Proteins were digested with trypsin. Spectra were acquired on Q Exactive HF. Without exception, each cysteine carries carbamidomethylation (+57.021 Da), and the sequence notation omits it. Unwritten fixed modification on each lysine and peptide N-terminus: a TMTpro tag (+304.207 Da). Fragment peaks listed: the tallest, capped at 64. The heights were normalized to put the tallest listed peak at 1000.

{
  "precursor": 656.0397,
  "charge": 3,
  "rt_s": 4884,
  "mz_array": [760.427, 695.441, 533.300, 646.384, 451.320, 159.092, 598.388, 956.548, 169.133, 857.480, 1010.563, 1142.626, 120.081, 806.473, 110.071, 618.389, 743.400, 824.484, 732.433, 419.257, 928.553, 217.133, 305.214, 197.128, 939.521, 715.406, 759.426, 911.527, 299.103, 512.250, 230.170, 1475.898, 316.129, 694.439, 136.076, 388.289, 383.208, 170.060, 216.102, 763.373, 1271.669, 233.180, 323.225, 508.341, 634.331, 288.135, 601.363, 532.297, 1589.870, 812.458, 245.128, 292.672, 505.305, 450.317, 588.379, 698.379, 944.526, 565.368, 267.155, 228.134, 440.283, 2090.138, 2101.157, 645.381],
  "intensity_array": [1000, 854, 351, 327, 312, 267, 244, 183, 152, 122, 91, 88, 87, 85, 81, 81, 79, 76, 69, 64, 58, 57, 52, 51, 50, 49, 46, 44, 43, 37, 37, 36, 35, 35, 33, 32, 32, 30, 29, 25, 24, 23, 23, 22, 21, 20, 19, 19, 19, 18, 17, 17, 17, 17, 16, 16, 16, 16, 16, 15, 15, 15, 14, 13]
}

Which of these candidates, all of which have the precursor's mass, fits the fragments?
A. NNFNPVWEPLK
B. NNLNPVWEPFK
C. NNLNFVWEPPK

Choose B, NNLNPVWEPFK.

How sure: 99%
Peak labels:
imm. F 120.081
imm. W 159.092
internal PV-CO 169.133
internal PV 197.128
internal PF-CO 217.133
internal NL 228.134
internal PF 245.128
internal WE-CO 288.135
cleaved tag 305.214
internal WE 316.129
internal PVW 383.208
b1 419.257
y1 451.320
a2 505.305
internal PVWE 512.250
b2 533.300
y2 598.388
a3 618.389
b3 646.384
y3 695.441
a4 732.433
b4-NH3 743.400
b4 760.427
y4-H2O 806.473
y4 824.484
b5 857.480
a6 928.553
b6-NH3 939.521
b6 956.548
y5 1010.563
b7 1142.626
b8 1271.669